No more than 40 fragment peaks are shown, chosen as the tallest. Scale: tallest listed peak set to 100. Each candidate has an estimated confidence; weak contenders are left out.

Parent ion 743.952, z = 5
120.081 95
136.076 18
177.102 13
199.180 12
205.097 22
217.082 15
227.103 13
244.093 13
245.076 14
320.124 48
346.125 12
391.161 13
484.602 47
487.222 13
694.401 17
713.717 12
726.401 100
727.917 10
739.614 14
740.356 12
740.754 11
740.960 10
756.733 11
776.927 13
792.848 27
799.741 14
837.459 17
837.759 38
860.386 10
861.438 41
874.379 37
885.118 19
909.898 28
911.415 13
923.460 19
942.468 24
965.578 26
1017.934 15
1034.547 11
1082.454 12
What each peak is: 120.081: imm(F); 136.076: imm(Y); 177.102: internal-FG-28; 205.097: internal-FG; 217.082: internal-TD; 227.103: internal-PE; 244.093: internal-DQ; 245.076: internal-ED; 346.125: internal-TDE; 484.602: y13^3+; 487.222: internal-PELM[+15.9949]; 694.401: y13-64^2+; 726.401: y13^2+; 740.356: precursor-18^5+; 776.927: y14^2+; 792.848: b15^2+; 874.379: b16^2+; 909.898: b17^2+; 911.415: b9; 965.578: y9; 1017.934: b19^2+; 1082.454: b20^2+
Potential peptides:
* RPEDIGAGDQGHM[+15.9949]FGYATDETPELM[+15.9949]PLSHVLATK - low, 60%

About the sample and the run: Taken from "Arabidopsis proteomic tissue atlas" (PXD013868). This one is from Arabidopsis thaliana. Sample details: strain: Columbia-0; genotype: wild type. Enzyme: trypsin. The instrument in this experiment was Q Exactive HF; ions were fragmented by HCD.